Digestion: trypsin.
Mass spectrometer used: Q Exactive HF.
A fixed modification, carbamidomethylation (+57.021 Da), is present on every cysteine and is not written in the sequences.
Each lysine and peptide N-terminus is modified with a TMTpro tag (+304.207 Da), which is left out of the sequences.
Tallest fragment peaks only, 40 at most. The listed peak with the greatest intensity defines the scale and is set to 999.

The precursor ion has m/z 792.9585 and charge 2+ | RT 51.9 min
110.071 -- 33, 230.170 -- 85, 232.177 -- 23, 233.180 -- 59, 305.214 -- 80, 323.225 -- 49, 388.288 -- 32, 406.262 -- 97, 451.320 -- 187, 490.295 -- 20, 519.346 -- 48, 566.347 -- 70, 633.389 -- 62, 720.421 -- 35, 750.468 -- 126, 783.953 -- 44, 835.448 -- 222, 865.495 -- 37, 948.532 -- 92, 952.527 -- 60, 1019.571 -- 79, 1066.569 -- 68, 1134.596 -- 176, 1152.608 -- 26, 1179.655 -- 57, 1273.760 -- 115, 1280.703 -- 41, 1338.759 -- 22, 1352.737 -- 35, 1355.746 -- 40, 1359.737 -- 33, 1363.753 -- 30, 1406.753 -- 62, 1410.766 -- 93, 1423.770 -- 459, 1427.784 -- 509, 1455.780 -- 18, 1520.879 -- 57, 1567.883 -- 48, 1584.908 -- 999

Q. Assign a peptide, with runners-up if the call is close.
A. {"TLNSDLADK": "99%"}

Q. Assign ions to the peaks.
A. whole tag 305.214, b1 406.262, y1 451.320, b2 519.346, y2 566.347, b3 633.389, b4 720.421, y4 750.468, parent-H2O++ 783.953, b5 835.448, y5 865.495, b6 948.532, y6 952.527, b7 1019.571, y7 1066.569, b8 1134.596, y8 1179.655, parent 1584.908

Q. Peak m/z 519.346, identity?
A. The peak at m/z 519.346 belongs to b2, i.e. the first 2 residues (TL), charge 1+.

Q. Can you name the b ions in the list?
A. b1, b2, b3, b4, b5, b6, b7 and b8.